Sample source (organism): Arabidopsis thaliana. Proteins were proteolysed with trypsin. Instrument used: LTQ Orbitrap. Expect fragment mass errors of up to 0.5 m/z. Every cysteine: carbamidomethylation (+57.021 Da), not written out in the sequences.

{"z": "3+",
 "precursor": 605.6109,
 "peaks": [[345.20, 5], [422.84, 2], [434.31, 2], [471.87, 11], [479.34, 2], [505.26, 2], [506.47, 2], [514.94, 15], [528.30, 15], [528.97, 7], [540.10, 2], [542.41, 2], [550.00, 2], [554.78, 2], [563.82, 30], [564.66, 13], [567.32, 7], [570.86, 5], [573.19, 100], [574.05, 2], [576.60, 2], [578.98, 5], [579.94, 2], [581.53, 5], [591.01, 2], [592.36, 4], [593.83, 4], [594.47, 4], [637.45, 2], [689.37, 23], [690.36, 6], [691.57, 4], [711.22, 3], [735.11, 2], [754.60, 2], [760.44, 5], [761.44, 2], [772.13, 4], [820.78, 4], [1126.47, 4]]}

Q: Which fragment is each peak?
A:
- y7++, 345.20
- b7-H3PO4++, 422.84
- y4, 434.31
- b7++, 471.87
- b8-H3PO4++, 479.34
- y5, 505.26
- b9-H3PO4++, 514.94
- b8++, 528.30
- precursor-H3PO4+++, 573.19
- y6, 592.36
- y12++, 637.45
- y7, 689.37
- y7 M+1, 690.36
- y8, 760.44
- y8 M+1, 761.44
- b15-H3PO4++, 772.13
- b9, 1126.47

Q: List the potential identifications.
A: ARS[+79.9663]FERDIAPSAGSDR
P(correct): 0.99

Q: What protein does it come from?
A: Glycine-rich RNA-binding protein RZ1C (RZ1C, Q8RWN5), residues 246 to 261 (other genes whose proteins hold it: 2).

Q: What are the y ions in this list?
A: y4, y5, y6, y7, y8 and y12.

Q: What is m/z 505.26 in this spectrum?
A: Identity of m/z 505.26: y5 - the last 5 residues (AGSDR), charge 1+.

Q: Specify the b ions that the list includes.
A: b7, b8 and b9.